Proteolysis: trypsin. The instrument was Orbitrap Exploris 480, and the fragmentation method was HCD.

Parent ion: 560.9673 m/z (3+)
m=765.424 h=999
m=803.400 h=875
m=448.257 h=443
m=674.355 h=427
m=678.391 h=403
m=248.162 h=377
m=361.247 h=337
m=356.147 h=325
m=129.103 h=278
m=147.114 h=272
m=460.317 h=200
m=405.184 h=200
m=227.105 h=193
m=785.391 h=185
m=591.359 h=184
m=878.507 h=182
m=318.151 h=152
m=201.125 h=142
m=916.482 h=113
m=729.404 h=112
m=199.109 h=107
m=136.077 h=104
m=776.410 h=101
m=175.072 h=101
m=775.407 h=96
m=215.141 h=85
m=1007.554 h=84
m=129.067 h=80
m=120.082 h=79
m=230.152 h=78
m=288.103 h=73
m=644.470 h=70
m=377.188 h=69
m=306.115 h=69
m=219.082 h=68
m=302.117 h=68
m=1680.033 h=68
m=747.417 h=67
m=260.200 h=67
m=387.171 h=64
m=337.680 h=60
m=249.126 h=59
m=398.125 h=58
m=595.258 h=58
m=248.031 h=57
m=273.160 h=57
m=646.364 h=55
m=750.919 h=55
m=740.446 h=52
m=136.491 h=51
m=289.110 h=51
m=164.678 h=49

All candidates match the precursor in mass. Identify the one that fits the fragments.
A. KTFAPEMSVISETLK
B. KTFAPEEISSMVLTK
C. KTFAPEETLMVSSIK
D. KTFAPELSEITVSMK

Candidate B.

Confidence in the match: 0.99
Identified fragments: y1 147.114, y2 248.162, y3 361.247, y4 460.317, y5 591.359, y6 678.391, y7 765.424, y8 878.507, y9 1007.554, b2 230.152, b4 448.257, b5++ 273.160, b6 674.355, b6++ 337.680, b7 803.400, b8 916.482, y1-H2O 129.103, y7-H2O 747.417, b7-H2O 785.391, a6 646.364, a7 775.407, int. SS 175.072, int. PE-CO 199.109, int. IS 201.125, int. LT 215.141, int. SM 219.082, int. PE 227.105, int. TF 249.126, int. SSM-H2O 288.103, int. SSM 306.115, int. SMV 318.151, int. PEE 356.147, int. SSMV 405.184, immonium F 120.082